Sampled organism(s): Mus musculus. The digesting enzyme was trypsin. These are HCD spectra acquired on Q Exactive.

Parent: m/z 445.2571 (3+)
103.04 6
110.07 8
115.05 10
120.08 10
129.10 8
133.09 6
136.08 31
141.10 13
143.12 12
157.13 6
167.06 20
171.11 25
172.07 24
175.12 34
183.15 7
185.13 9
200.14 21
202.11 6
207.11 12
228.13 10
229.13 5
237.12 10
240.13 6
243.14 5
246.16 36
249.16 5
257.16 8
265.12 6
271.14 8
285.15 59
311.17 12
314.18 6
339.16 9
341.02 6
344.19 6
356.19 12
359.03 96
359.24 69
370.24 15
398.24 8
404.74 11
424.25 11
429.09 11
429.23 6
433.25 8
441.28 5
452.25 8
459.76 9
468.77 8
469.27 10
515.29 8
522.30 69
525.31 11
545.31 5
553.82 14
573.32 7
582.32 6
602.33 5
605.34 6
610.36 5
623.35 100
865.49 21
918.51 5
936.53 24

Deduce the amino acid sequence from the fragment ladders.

Precursor record: m/z 445.2571 | charge 3+ | neutral mass 1332.749 Da.

y fragments, read from the C-terminus, starting with one water and one proton (19.018):
y1 175.12: +156.10 = R
y2 246.16: +71.04 = A
y3 359.24: +113.08 = L/I
y4 522.30: +163.06 = Y
y5 623.35: +101.05 = T
y ion 865.49: +242.14 = maybe E + L/I, or K + N; order not shown
y ion 936.53: +71.04 = A
Spacing between the final y ion and MH+: 397.23 = a stretch of undetermined residues

In the b series, reading runs from the N-terminus and begins at a proton (1.007):
b2 171.11: +170.10 = maybe A + V, or G + L/I; order not shown
b3 285.15: +114.04 = N
b4 398.24: +113.09 = L/I
b5 469.27: +71.03 = A

The steps fix (170.10 Da)NLA(242.14 Da)TYLAR, where a mass stands for residues that they leave open. L = Leu or Ile.

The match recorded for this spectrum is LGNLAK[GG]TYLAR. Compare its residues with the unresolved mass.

The gap of 170.10 is LG, calculated 170.106.
The gap of 242.14 is K[GG], calculated 242.138.
Calculated mass 1332.751 Da; observed 1332.749 Da.

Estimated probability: 99%
Peak identities: 136.08 = Y immonium; 143.12 = a2+; 157.13 = internal LA-CO; 171.11 = b2+; 172.07 = internal GN; 175.12 = y1+; 185.13 = internal LA; 200.14 = internal NL-CO; 228.13 = internal NL; 229.13 = y2-NH3+; 237.12 = internal TY-CO; 246.16 = y2+; 257.16 = a3+; 265.12 = internal TY; 285.15 = b3+; 314.18 = internal AK[GG]; 344.19 = internal K[GG]T; 356.19 = internal GNLA; 359.24 = y3+; 370.24 = a4+; 398.24 = b4+; 433.25 = y6++; 441.28 = a5+; 452.25 = b5-NH3+; 459.76 = y7-H2O++; 468.77 = y7++; 469.27 = b5+; 522.30 = y4+; 525.31 = y8++; 573.32 = y9-H2O++; 582.32 = y9++; 605.34 = y5-H2O+; 623.35 = y5+; 865.49 = y6+; 918.51 = y7-H2O+; 936.53 = y7+